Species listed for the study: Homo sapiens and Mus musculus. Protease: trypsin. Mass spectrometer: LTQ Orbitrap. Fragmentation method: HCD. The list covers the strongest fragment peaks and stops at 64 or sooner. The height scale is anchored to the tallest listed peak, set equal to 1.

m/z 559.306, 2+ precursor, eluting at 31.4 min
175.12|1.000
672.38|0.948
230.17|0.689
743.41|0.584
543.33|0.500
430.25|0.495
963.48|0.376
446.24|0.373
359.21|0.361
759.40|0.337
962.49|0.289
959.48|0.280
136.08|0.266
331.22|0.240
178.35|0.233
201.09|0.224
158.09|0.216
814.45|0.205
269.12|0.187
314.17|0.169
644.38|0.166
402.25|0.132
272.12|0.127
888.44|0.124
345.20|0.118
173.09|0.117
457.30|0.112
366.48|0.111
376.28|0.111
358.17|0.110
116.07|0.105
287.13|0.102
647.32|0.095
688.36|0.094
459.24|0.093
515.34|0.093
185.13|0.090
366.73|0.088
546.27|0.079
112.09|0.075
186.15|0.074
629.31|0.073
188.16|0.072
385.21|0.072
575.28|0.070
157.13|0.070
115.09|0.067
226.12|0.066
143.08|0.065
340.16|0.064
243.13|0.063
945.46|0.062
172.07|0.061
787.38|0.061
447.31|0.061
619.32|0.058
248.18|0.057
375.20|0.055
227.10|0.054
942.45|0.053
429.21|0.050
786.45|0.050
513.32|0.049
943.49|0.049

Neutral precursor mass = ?
By the relation M = (m/z − 1.00728) × 2, M is 1116.597 Da.

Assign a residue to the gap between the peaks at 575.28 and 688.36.
The spacing of 113.08 matches leucine or isoleucine (L/I), whose residue mass is 113.08.

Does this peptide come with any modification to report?
Yes. Mods: a TMT 6/10/11-plex tag on the N-terminus.

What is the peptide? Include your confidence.
(tmt)-EALEAAER
Probability correct: 0.99
Next best: -

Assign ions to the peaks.
immonium R-NH3 = 112.09; internal-AA-CO = 115.09; internal-AA = 143.08; internal-AL-CO = 157.13; y1-NH3 = 158.09; internal-EA-CO = 173.09; y1 = 175.12; internal-AL = 185.13; internal-EA = 201.09; whole tag = 230.17; internal-LE = 243.13; internal-EAA = 272.12; y2-NH3 = 287.13; internal-ALE = 314.17; a1 = 331.22; y3-NH3 = 358.17; b1 = 359.21; y3 = 375.20; internal-ALEA = 385.21; a2 = 402.25; y4-NH3 = 429.21; b2 = 430.25; y4 = 446.24; a3 = 515.34; b3 = 543.33; y5 = 575.28; a4 = 644.38; b4 = 672.38; y6 = 688.36; b5 = 743.41; y7 = 759.40; a6 = 786.45; b6 = 814.45; b7 = 943.49

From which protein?
Homer protein homolog 3 (HOMER3, Q9NSC5, Homo sapiens), residues 283 to 290.